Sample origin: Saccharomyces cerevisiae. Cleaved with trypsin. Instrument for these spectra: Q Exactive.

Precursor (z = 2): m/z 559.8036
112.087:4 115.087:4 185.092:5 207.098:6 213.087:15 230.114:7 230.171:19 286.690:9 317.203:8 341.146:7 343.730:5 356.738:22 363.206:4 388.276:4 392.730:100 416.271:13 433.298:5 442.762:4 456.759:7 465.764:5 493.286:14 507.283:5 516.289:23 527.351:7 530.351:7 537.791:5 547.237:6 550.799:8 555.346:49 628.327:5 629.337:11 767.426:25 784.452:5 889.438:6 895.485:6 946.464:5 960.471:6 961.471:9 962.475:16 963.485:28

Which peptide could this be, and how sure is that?
(tmt)-SVRPDQTS
Confidence: near certain, 99%

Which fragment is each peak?
b(5)++	392.730
b(3)-NH3	555.346
b(5)-NH3	767.426
intact tag	230.171
internal-PD	213.087
b(2)	416.271
parent-H2O++	550.799
b(1)	317.203
internal-PDQ	341.146
internal-QT	230.114
b(6)++	456.759
y(2)	207.098
b(6)-NH3	895.485
y(5)	547.237
b(5)	784.452
internal-PD-CO	185.092
b(7)++	507.283
imm R-NH3	112.087
a(2)	388.276

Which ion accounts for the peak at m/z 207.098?
Peak at m/z 207.098, assigned y(2): the last 2 residues (TS), charge 1+.